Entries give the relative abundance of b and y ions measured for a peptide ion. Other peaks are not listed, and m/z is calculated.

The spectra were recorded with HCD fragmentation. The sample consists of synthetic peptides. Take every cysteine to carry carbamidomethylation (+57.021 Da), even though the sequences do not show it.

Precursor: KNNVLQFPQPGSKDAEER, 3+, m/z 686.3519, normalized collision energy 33
175.119 ; intensité 0.546 [y1] | 243.145 ; intensité 0.094 [b2] | 285.174 ; intensité 0.052 [b5^2] | 304.162 ; intensité 0.418 [y2] | 349.203 ; intensité 0.079 [b6^2] | 357.188 ; intensité 0.074 [b3] | 374.185 ; intensité 0.040 [y6^2] | 417.701 ; intensité 0.031 [y7^2]
422.737 ; intensité 0.036 [b7^2] | 433.204 ; intensité 0.047 [y3] | 446.212 ; intensité 0.084 [y8^2] | 456.257 ; intensité 0.194 [b4] | 471.264 ; intensité 0.014 [b8^2] | 494.738 ; intensité 0.692 [y9^2] | 504.241 ; intensité 0.410 [y4] | 535.293 ; intensité 0.017 [b9^2]
558.768 ; intensité 0.014 [y10^2] | 569.341 ; intensité 0.181 [b5] | 607.294 ; intensité 0.241 [y11^2] | 619.268 ; intensité 0.217 [y5] | 680.828 ; intensité 0.123 [y12^2] | 697.399 ; intensité 0.282 [b6] | 744.857 ; intensité 0.017 [y13^2] | 747.363 ; intensité 0.081 [y6]
801.400 ; intensité 0.060 [y14^2] | 812.926 ; intensité 0.030 [b15^2] | 834.395 ; intensité 0.106 [y7] | 844.468 ; intensité 0.307 [b7] | 850.934 ; intensité 0.019 [y15^2] | 891.417 ; intensité 0.194 [y8] | 941.968 ; intensité 0.038 [b17^2] | 964.977 ; intensité 0.042 [y17^2]
988.469 ; intensité 1.000 [y9] | 1069.579 ; intensité 0.047 [b9] | 1116.528 ; intensité 0.048 [y10] | 1213.581 ; intensité 0.221 [y11] | 1360.649 ; intensité 0.019 [y12]

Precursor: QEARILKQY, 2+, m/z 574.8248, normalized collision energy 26
182.081 ; intensité 0.109 [y1] | 258.108 ; intensité 0.088 [b2] | 310.140 ; intensité 0.348 [y2] | 420.259 ; intensité 0.107 [b7^2] | 438.235 ; intensité 0.181 [y3] | 446.274 ; intensité 0.062 [y7^2] | 484.288 ; intensité 0.759 [b8^2] | 510.795 ; intensité 0.027 [y8^2]
551.319 ; intensité 0.033 [y4] | 598.331 ; intensité 0.062 [b5] | 711.415 ; intensité 0.292 [b6] | 839.510 ; intensité 1.000 [b7] | 891.541 ; intensité 0.141 [y7] | 967.568 ; intensité 0.019 [b8] | 1020.584 ; intensité 0.034 [y8]

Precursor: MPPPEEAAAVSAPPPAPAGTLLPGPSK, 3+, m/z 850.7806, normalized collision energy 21
485.272 ; intensité 0.032 [y5] | 519.303 ; intensité 0.048 [y11^2] | 598.356 ; intensité 0.006 [y6] | 603.348 ; intensité 0.007 [y13^2] | 651.874 ; intensité 0.066 [y14^2] | 700.401 ; intensité 1.000 [y15^2] | 735.919 ; intensité 0.025 [y16^2] | 823.365 ; intensité 0.010 [b8]
894.403 ; intensité 0.031 [b9] | 993.471 ; intensité 0.024 [b10] | 1037.599 ; intensité 0.048 [y11] | 1080.503 ; intensité 0.021 [b11] | 1108.636 ; intensité 0.007 [y12] | 1151.540 ; intensité 0.271 [b12] | 1205.689 ; intensité 0.037 [y13] | 1248.593 ; intensité 0.011 [b13]
1302.742 ; intensité 0.065 [y14] | 1399.794 ; intensité 0.077 [y15] | 1513.736 ; intensité 0.011 [b16]

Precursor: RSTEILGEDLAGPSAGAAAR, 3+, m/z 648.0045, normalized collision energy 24
175.119 ; intensité 0.043 [y1] | 246.156 ; intensité 0.029 [y2] | 317.193 ; intensité 0.021 [y3] | 350.690 ; intensité 0.570 [y8^2] | 379.201 ; intensité 0.271 [y9^2] | 388.230 ; intensité 0.022 [y4] | 414.720 ; intensité 0.096 [y10^2] | 443.735 ; intensité 0.085 [b8^2]
445.252 ; intensité 0.259 [y5] | 471.262 ; intensité 0.030 [y11^2] | 474.231 ; intensité 0.026 [b4] | 501.249 ; intensité 0.296 [b9^2] | 516.289 ; intensité 0.153 [y6] | 557.791 ; intensité 0.226 [b10^2] | 587.315 ; intensité 0.202 [b5] | 593.309 ; intensité 0.131 [b11^2]
603.321 ; intensité 0.128 [y7] | 621.807 ; intensité 0.093 [y14^2] | 621.820 ; intensité 0.093 [b12^2] | 700.374 ; intensité 0.825 [y8] | 757.395 ; intensité 1.000 [y9] | 777.892 ; intensité 0.041 [b16^2] | 813.410 ; intensité 0.030 [b17^2] | 828.432 ; intensité 0.470 [y10]
886.463 ; intensité 0.112 [b8] | 1001.490 ; intensité 0.629 [b9] | 1114.574 ; intensité 0.146 [b10] | 1185.611 ; intensité 0.222 [b11] | 1242.632 ; intensité 0.196 [b12]

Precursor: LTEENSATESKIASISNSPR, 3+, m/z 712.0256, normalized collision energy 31
175.119 ; intensité 0.047 [y1] | 215.139 ; intensité 0.371 [b2] | 272.172 ; intensité 0.062 [y2] | 344.182 ; intensité 0.040 [b3] | 359.204 ; intensité 0.068 [y3] | 473.247 ; intensité 0.125 [y4] | 536.809 ; intensité 0.021 [y10^2] | 560.279 ; intensité 0.416 [y5]
580.325 ; intensité 0.098 [y11^2] | 587.267 ; intensité 0.043 [b5] | 644.846 ; intensité 0.032 [y12^2] | 673.363 ; intensité 0.134 [y6] | 695.370 ; intensité 0.142 [y13^2] | 730.889 ; intensité 0.194 [y14^2] | 745.336 ; intensité 0.018 [b7] | 760.395 ; intensité 0.461 [y7]
774.405 ; intensité 0.256 [y15^2] | 831.415 ; intensité 1.000 [b16^2] | 831.426 ; intensité 1.000 [y16^2] | 831.432 ; intensité 1.000 [y8] | 888.437 ; intensité 0.041 [b17^2] | 895.948 ; intensité 0.396 [y17^2] | 944.516 ; intensité 0.346 [y9] | 960.469 ; intensité 0.641 [y18^2]
1010.993 ; intensité 0.355 [y19^2] | 1072.611 ; intensité 0.082 [y10] | 1159.643 ; intensité 0.108 [y11] | 1288.686 ; intensité 0.060 [y12] | 1389.733 ; intensité 0.060 [y13]

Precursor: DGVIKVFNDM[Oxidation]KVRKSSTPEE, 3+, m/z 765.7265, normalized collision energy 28
148.060 ; intensité 0.141 [y1] | 173.056 ; intensité 0.075 [b2] | 272.124 ; intensité 1.000 [b3] | 277.103 ; intensité 0.065 [y2] | 374.156 ; intensité 0.992 [y3] | 385.208 ; intensité 0.186 [b4] | 475.203 ; intensité 0.068 [y4] | 513.303 ; intensité 0.065 [b5]
580.817 ; intensité 0.061 [y10^2] | 612.372 ; intensité 0.231 [b6] | 632.324 ; intensité 0.086 [b11^2] | 654.335 ; intensité 0.270 [y11^2] | 768.870 ; intensité 0.115 [y13^2] | 823.956 ; intensité 0.082 [b14^2] | 842.404 ; intensité 0.501 [y14^2] | 891.938 ; intensité 0.788 [y15^2]
955.986 ; intensité 0.789 [y16^2] | 961.512 ; intensité 0.386 [b17^2] | 988.510 ; intensité 0.143 [b9] | 1012.528 ; intensité 0.310 [y17^2] | 1032.532 ; intensité 0.064 [y9]

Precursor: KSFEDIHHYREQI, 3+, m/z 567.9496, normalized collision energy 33
132.102 ; intensité 0.044 [y1] | 216.134 ; intensité 0.051 [b2] | 260.160 ; intensité 0.017 [y2] | 389.203 ; intensité 0.013 [y3] | 423.217 ; intensité 0.531 [y6^2] | 429.211 ; intensité 0.015 [b7^2] | 491.746 ; intensité 0.514 [y7^2] | 492.245 ; intensité 0.255 [b4]
497.741 ; intensité 0.025 [b8^2] | 545.304 ; intensité 0.176 [y4] | 548.288 ; intensité 0.352 [y8^2] | 579.272 ; intensité 0.023 [b9^2] | 605.802 ; intensité 0.136 [y9^2] | 607.272 ; intensité 0.173 [b5] | 670.323 ; intensité 0.171 [y10^2] | 708.367 ; intensité 0.640 [y5]
720.356 ; intensité 0.093 [b6] | 743.857 ; intensité 0.384 [y11^2] | 785.873 ; intensité 0.024 [b12^2] | 787.373 ; intensité 1.000 [y12^2] | 845.426 ; intensité 0.912 [y6] | 857.415 ; intensité 0.125 [b7] | 982.485 ; intensité 0.261 [y7] | 1095.569 ; intensité 0.046 [y8]
1210.596 ; intensité 0.038 [y9] | 1339.639 ; intensité 0.016 [y10]

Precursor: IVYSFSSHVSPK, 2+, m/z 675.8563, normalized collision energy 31
147.113 ; intensité 0.054 [y1] | 213.160 ; intensité 0.837 [b2] | 244.166 ; intensité 0.239 [y2] | 327.682 ; intensité 0.005 [y6^2] | 331.198 ; intensité 0.368 [y3] | 371.198 ; intensité 0.016 [y7^2] | 376.223 ; intensité 0.090 [b3] | 430.266 ; intensité 0.079 [y4]
444.732 ; intensité 0.111 [y8^2] | 463.255 ; intensité 0.039 [b4] | 488.248 ; intensité 0.151 [y9^2] | 567.325 ; intensité 0.110 [y5] | 569.780 ; intensité 0.427 [y10^2] | 619.314 ; intensité 0.086 [y11^2] | 654.357 ; intensité 0.160 [y6] | 697.356 ; intensité 0.004 [b6]
741.389 ; intensité 0.385 [y7] | 888.457 ; intensité 0.374 [y8] | 921.446 ; intensité 0.028 [b8] | 975.489 ; intensité 0.625 [y9] | 1020.515 ; intensité 0.035 [b9] | 1107.547 ; intensité 0.043 [b10] | 1138.553 ; intensité 1.000 [y10] | 1237.621 ; intensité 0.068 [y11]

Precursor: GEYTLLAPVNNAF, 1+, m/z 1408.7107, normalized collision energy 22
465.209 ; intensité 0.009 [y4] | 564.266 ; intensité 0.016 [b5] | 661.330 ; intensité 1.000 [y6] | 677.350 ; intensité 0.039 [b6] | 732.367 ; intensité 0.298 [y7] | 748.388 ; intensité 0.171 [b7] | 845.440 ; intensité 0.086 [b8] | 845.452 ; intensité 0.086 [y8]
944.509 ; intensité 0.058 [b9] | 958.536 ; intensité 0.023 [y9] | 1058.552 ; intensité 0.027 [b10] | 1059.583 ; intensité 0.021 [y10] | 1172.595 ; intensité 0.048 [b11] | 1222.647 ; intensité 0.015 [y11] | 1243.632 ; intensité 0.111 [b12]

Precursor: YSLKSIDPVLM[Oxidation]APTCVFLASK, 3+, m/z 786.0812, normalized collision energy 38
147.113 ; intensité 0.450 [y1] | 234.145 ; intensité 0.478 [y2] | 251.103 ; intensité 0.270 [b2] | 305.182 ; intensité 0.255 [y3] | 404.216 ; intensité 0.086 [b7^2] | 418.266 ; intensité 0.259 [y4] | 452.742 ; intensité 0.370 [b8^2] | 502.277 ; intensité 0.087 [b9^2]
511.771 ; intensité 0.294 [y9^2] | 565.334 ; intensité 0.407 [y5] | 579.314 ; intensité 0.184 [b5] | 664.403 ; intensité 0.187 [y6] | 692.398 ; intensité 0.219 [b6] | 807.425 ; intensité 1.000 [b7] | 824.433 ; intensité 0.260 [y7] | 904.477 ; intensité 0.266 [b8]
925.481 ; intensité 0.248 [y8] | 1003.546 ; intensité 0.935 [b9] | 1022.534 ; intensité 0.678 [y9] | 1093.571 ; intensité 0.308 [y10] | 1116.630 ; intensité 0.100 [b10]

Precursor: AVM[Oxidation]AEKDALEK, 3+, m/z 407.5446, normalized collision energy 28
147.113 ; intensité 0.168 [y1] | 171.113 ; intensité 0.192 [b2] | 276.155 ; intensité 0.086 [y2] | 318.148 ; intensité 0.054 [b3] | 352.203 ; intensité 0.025 [y6^2] | 389.185 ; intensité 0.010 [b4] | 389.239 ; intensité 0.044 [y3] | 416.724 ; intensité 0.016 [y7^2]
452.243 ; intensité 0.202 [y8^2] | 460.277 ; intensité 0.082 [y4] | 518.228 ; intensité 0.010 [b5] | 525.760 ; intensité 1.000 [y9^2] | 575.295 ; intensité 0.398 [y10^2] | 575.304 ; intensité 0.398 [y5] | 703.398 ; intensité 0.099 [y6] | 832.441 ; intensité 0.091 [y7]
903.478 ; intensité 0.098 [y8]

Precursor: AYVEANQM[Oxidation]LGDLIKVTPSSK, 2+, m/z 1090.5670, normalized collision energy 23
235.108 ; intensité 0.059 [b2] | 334.176 ; intensité 0.045 [b3] | 418.230 ; intensité 1.000 [y4] | 463.219 ; intensité 0.051 [b4] | 519.277 ; intensité 0.653 [y5] | 534.256 ; intensité 0.077 [b5] | 618.346 ; intensité 0.160 [y6] | 746.441 ; intensité 0.415 [y7]
776.357 ; intensité 0.048 [b7] | 823.943 ; intensité 0.079 [y15^2] | 859.461 ; intensité 0.179 [y16^2] | 923.393 ; intensité 0.075 [b8] | 923.983 ; intensité 0.196 [y17^2] | 972.609 ; intensité 0.233 [y9] | 1144.657 ; intensité 0.183 [y11] | 1208.525 ; intensité 0.185 [b11]
1404.777 ; intensité 0.058 [y13] | 1661.857 ; intensité 0.062 [b15]